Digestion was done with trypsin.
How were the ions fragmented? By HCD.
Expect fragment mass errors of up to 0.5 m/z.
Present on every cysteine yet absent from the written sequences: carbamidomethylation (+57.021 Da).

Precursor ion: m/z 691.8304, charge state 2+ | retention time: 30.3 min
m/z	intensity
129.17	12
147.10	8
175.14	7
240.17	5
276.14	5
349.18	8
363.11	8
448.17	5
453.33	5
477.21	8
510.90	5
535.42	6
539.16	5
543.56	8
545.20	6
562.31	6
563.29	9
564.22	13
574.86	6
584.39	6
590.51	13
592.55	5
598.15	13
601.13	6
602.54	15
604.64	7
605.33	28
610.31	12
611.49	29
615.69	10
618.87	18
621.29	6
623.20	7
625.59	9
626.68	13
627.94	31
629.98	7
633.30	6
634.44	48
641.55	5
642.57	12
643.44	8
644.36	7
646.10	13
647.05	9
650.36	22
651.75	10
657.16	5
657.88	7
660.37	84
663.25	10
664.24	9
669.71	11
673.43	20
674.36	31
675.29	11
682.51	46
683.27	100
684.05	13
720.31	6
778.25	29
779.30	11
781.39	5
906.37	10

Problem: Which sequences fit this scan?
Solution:
* DRDYLDKNSEK (prob. 0.98)

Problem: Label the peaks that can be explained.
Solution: 129.17 (y1-H2O), 147.10 (y1), 276.14 (y2), 363.11 (y3), 477.21 (y4), 605.33 (y5), 618.87 (b10(2+)), 634.44 (y10(2+)), 663.25 (b5), 683.27 (precursor-H2O(2+)), 720.31 (y6), 778.25 (b6), 779.30 (b6 iso1), 906.37 (b7)

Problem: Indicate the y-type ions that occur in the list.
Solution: y1, y2, y3, y4, y5, y6 and y10.

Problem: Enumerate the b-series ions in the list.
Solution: b5, b6, b7 and b10.